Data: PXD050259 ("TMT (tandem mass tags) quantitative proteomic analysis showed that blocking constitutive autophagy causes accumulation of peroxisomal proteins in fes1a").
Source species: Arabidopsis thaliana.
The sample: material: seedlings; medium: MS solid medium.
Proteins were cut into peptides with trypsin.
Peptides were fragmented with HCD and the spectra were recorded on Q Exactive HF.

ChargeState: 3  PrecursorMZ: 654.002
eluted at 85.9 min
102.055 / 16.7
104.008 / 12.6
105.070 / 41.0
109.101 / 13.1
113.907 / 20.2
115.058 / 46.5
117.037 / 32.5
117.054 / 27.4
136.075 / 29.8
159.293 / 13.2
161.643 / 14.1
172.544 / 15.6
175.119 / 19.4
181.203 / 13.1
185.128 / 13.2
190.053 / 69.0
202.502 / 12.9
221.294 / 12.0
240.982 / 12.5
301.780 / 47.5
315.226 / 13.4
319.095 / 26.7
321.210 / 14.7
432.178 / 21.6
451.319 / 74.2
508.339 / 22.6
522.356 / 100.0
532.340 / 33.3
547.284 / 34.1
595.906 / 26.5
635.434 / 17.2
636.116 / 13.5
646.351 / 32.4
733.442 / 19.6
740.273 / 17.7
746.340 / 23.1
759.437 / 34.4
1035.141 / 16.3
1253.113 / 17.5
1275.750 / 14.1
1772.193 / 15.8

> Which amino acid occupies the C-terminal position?
Lysine, i.e. K.

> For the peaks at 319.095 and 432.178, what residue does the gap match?
The peaks are 113.083 apart, matching leucine or isoleucine (L/I) with residue mass 113.084.

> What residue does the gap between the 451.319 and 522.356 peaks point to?
The residue matching the gap of 71.037 is alanine (A), residue mass 71.037.

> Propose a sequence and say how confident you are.
[+42.0106]-M[+15.9949]EITNVTEYDAIAK[+304.2071]
Probability correct: 99%

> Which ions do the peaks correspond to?
y1 451.32, y2 522.36, y3 635.43, b1 190.05, b2 319.10, b3 432.18, b6 746.34, imm(E) 102.06, imm(Y) 136.08

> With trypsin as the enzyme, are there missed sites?
Count: 0.

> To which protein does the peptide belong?
Glycolate oxidase 1 (GLO1, Q9LRR9), residues 1 to 14; number of other genes with the same peptide: 6.

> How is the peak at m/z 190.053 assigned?
You are looking at b1 at m/z 190.053, which corresponds to the first residue (M), charge 1+.